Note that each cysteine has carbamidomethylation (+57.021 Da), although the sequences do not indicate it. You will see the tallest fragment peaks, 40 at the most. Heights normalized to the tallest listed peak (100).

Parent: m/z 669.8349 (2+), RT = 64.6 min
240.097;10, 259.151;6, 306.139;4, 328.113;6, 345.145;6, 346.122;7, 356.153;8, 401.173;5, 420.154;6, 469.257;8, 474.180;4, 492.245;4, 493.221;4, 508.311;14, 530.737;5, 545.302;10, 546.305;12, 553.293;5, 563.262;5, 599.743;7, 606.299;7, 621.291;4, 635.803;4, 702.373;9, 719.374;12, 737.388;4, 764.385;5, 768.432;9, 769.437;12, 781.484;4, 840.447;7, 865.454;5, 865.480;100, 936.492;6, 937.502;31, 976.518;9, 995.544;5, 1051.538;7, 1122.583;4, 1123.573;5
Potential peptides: {"ESEQPPYFTIK": "99%"}
Modifications: none | Chemical formula: C62H91N13O20 | Calculated monoisotopic mass: 1337.6503 Da | Intensity explained: 43% | Precursor neutral mass: 1337.655 Da | Residues the ladder does not order: E1-S2, P6-Y7, F8-K11
Ion assignments:
240.097;10 (?), 259.151;6 (?), 306.139;4 (?), 328.113;6 (b3-H2O), 345.145;6 (?), 346.122;7 (b3), 356.153;8 (?), 401.173;5 (?), 420.154;6 (?), 469.257;8 (?), 474.180;4 (b4), 492.245;4 (?), 493.221;4 (?), 508.311;14 (y4), 530.737;5 (?), 545.302;10 (?), 546.305;12 (?), 553.293;5 (?), 563.262;5 (?), 599.743;7 (?), 606.299;7 (?), 621.291;4 (?), 635.803;4 (?), 702.373;9 (?), 719.374;12 (int PPYFTI), 737.388;4 (?), 764.385;5 (?), 768.432;9 (y6), 769.437;12 (?), 781.484;4 (?), 840.447;7 (?), 865.454;5 (?), 865.480;100 (y7), 936.492;6 (?), 937.502;31 (?), 976.518;9 (y8-NH3), 995.544;5 (?), 1051.538;7 (?), 1122.583;4 (y9), 1123.573;5 (?)

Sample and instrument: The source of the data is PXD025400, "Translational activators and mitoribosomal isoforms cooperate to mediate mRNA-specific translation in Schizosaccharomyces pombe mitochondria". The analysed material came from Schizosaccharomyces pombe 927. Peptides were generated by digestion with trypsin. MS used: timsTOF Pro.